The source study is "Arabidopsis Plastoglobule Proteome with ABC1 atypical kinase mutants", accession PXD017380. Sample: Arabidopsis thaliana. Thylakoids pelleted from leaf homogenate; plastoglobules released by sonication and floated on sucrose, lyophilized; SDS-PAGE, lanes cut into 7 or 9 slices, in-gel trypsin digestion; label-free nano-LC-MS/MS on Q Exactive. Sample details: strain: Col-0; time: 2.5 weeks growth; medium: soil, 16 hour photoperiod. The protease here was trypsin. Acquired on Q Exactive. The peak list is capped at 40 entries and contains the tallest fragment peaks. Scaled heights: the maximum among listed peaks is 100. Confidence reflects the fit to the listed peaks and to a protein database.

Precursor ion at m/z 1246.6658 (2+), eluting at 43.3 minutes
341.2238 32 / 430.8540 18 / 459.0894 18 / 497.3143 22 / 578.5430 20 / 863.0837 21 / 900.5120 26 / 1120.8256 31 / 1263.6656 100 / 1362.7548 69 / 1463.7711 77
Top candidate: AGVLVGTGM(ox)GGLTVFSEGVQNLIEK - low
Matched peaks:
341.2238 32 b(4) / 430.8540 18 none / 459.0894 18 none / 497.3143 22 b(6) / 578.5430 20 none / 863.0837 21 none / 900.5120 26 y(8) / 1120.8256 31 none / 1263.6656 100 y(11) / 1362.7548 69 y(12) / 1463.7711 77 b(16)